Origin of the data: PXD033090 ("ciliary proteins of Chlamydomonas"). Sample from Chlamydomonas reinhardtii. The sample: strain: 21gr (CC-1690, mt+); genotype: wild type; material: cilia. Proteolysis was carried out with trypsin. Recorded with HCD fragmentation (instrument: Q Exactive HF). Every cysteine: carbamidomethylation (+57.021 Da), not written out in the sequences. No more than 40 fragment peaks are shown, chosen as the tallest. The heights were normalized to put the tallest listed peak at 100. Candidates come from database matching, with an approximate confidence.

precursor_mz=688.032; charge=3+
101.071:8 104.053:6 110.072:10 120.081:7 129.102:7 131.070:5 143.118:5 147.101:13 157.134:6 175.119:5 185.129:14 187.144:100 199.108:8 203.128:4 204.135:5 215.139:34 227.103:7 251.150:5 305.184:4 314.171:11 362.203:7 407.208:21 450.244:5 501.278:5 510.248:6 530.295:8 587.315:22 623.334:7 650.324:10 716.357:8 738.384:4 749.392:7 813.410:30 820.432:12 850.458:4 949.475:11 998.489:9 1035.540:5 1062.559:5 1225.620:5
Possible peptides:
* TLMGAIHLNLGGAPEGPAGTGK	uncertain
* TLMGALHLNLGGAPEGPAGTGK	uncertain
The I/L forms fit the peaks equally well.
Precursor neutral mass: 2061.074 Da
Interpreted peaks, taking the likeliest candidate:
101.071 8 ?
104.053 6 immonium M
110.072 10 immonium H
120.081 7 ?
129.102 7 y1-H2O
131.070 5 ?
143.118 5 ?
147.101 13 ?
157.134 6 int(AI-CO)
175.119 5 ?
185.129 14 int(AI)
187.144 100 a2
199.108 8 int(PE-CO)
203.128 4 ?
204.135 5 y2
215.139 34 b2
227.103 7 int(PE)
251.150 5 int(IH)
305.184 4 y3
314.171 11 ?
362.203 7 y4
407.208 21 y9++
450.244 5 ?
501.278 5 ?
510.248 6 ?
530.295 8 y6
587.315 22 b6
623.334 7 ?
650.324 10 ?
716.357 8 y8
738.384 4 b15++
749.392 7 ?
813.410 30 y9
820.432 12 ?
850.458 4 ?
949.475 11 b21-H2O++
998.489 9 y12
1035.540 5 ?
1062.559 5 ?
1225.620 5 y14